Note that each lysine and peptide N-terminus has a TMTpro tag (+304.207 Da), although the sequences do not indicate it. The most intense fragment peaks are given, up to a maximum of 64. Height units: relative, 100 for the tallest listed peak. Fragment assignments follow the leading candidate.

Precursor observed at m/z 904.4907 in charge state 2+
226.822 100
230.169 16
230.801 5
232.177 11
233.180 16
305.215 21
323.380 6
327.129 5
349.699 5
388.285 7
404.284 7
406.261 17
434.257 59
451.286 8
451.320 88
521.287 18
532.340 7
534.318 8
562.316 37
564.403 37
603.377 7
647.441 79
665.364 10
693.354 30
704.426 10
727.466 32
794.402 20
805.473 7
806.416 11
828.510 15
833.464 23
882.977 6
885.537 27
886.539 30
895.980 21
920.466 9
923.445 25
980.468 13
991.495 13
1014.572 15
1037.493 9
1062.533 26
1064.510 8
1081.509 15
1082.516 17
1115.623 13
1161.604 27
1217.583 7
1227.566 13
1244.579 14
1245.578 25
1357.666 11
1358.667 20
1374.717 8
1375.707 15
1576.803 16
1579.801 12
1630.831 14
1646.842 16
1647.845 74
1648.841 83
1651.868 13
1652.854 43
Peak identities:
* 451.320 = y1
* 564.403 = y2
* 727.466 = y3
* 828.510 = y4
* 885.537 = y5
* 1014.572 = y6
* 1115.623 = y7
* 1374.717 = y9
* 434.257 = b1
* 562.316 = b2
* 693.354 = b3
* 794.402 = b4
* 923.445 = b5
* 980.468 = b6
* 1081.509 = b7
* 1244.579 = b8
* 1357.666 = b9
* 1227.566 = b8-17
* 406.261 = a1
* 534.318 = a2
* 665.364 = a3
* 895.980 = precursor-17^2+
* 305.215 = whole tag
* 886.539 = y5 isotope
* 1082.516 = b7 isotope
Ranked matches: {"EQMTEGTYLK": "99%"}
Modified residues: only the fixed ones | Elemental formula: C67[13C]14H132N14[15N]4O25S | Theoretical neutral mass: 1806.9683 Da | Mass error: -0.8 ppm | Intensity explained: 43% | Backbone bonds with an ion: 9 of 9 | From protein: Chemotaxis protein (Bd0663, Q6MQ24) | Location: 151-160 | Organism: Bdellovibrio bacteriovorus | Observed mass: 1806.967 Da | Residues whose order the peaks leave open: none
Probable co-eluting peptide: TDLGDNAAVPVK (2+), giving b2 521.287, y3 647.441, b5 806.416, b6 920.466, b7 991.495, b8 1062.533, b9 1161.604

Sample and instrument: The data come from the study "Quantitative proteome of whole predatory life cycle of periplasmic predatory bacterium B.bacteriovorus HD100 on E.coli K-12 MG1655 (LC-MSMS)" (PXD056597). The specimen is from Bdellovibrio bacteriovorus HD100. Sample details: strain: HD100 and K-12 MG1655; material: cell pellet; genotype: wild type; medium: Ca/HEPES buffer. Digested with trypsin. Data were collected on Orbitrap Fusion Lumos.